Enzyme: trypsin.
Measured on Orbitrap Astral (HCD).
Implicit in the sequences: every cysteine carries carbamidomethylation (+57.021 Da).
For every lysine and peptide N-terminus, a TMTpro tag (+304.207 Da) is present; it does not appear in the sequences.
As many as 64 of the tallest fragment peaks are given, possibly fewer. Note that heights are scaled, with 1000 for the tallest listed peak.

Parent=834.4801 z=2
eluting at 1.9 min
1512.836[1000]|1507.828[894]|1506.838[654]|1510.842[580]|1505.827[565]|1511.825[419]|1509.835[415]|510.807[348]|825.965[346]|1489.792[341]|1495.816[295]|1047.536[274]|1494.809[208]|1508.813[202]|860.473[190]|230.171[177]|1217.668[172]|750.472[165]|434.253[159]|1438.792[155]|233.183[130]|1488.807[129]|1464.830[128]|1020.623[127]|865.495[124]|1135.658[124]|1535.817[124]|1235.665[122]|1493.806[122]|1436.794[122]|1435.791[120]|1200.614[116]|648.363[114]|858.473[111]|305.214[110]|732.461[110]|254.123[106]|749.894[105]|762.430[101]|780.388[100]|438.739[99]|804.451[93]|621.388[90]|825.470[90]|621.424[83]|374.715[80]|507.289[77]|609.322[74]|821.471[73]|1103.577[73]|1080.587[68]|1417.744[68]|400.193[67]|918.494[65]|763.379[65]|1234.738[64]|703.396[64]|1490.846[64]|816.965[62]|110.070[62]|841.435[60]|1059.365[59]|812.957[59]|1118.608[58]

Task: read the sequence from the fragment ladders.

Converting the precursor at m/z 834.4801 (2+) to neutral mass gives 1666.946 Da.

With water plus a proton (19.018) as the starting point, the y ladder from the C-terminus reads:
y ion 621.424: +602.406 = an unassigned stretch
y ion 750.472: +129.048 = E
y ion 1020.623: +270.151 = a gap consistent with N + R
y ion 1135.658: +115.035 = D
The gap from the last y ion to the whole peptide (MH+) is 532.29, which corresponds to a gap consistent with M + P, or N + N, after taking off the terminal +304.21

b series, read from the N-terminus, beginning at a proton (1.007):
b1 434.253: +433.246 = E with the terminal +304.21
b3 648.363: +214.110 = a gap consistent with D + V
b4 804.451: +156.088 = R
b5 918.494: +114.043 = N
b6 1047.536: +129.042 = E
From the last b ion up to MH+ less water: 602.41 = an unassigned stretch

Across the two ladders, b 434.253 to the complement of y 1135.658: 99.05 = V

Putting the steps together: EVDRNE(602.406 Da). This is not a full sequence.

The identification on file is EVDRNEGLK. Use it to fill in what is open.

GLK[TMTpro] weighs 602.408, for the gap of 602.406.
Calculated mass 1666.950 Da; observed 1666.946 Da.

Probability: 0.99
Fragment matches:
* 510.807 = y_6²⁺
* 825.965 = precursor-NH3²⁺
* 1047.536 = b_6
* 1217.668 = b_8
* 750.472 = y_4
* 434.253 = b_1
* 1020.623 = y_6
* 1135.658 = y_7
* 1200.614 = b_8-NH3
* 648.363 = b_3
* 305.214 = whole tag
* 732.461 = y_4-H2O
* 804.451 = b_4
* 825.470 = precursor-H2O²⁺
* 621.424 = y_3
* 609.322 = b_8²⁺
* 400.193 = internal RNE
* 918.494 = b_5
* 1118.608 = y_7-NH3